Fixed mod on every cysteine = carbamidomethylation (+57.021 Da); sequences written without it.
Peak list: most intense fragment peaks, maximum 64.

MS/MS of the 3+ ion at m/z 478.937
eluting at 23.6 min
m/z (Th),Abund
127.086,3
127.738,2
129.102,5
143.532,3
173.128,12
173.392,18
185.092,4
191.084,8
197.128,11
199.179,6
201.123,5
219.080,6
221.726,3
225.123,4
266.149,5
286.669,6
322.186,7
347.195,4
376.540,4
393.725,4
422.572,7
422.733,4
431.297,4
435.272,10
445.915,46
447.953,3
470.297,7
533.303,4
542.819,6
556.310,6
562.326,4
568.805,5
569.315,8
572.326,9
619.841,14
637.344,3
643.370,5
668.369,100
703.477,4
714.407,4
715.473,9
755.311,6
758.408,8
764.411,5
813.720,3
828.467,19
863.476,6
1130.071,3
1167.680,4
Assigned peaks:
197.13 b2
286.67 y4++
322.19 y2
435.27 y3
445.92 y12+++
562.33 y10++
572.33 y4
619.84 y11++
643.37 y5
668.37 y12++
714.41 y6
863.48 b9
Best hit: VPDRPGVAAHIFR
Reliability: firm, 99%
Modified residues: none; Formula: C65H103N21O16; Theoretical neutral mass: 1433.7892 Da; Intensity explained: 51%; Cleavages seen: 8 of 12; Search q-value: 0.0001; Protein: Aspartokinase (ask, A0A0D8FUD5); Protein positions: 257-269; Neutral mass: 1433.789 Da

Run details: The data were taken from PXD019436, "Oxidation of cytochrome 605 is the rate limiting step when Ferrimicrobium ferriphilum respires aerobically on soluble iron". The sample material stems from Ferrimicrobium acidiphilum DSM 19497. The sample: run type: fraction series; strain: DSM 19497; material: cells; fraction: basic reverse phase fraction 10. Digestion protease: trypsin. Acquired on Orbitrap Fusion with HCD.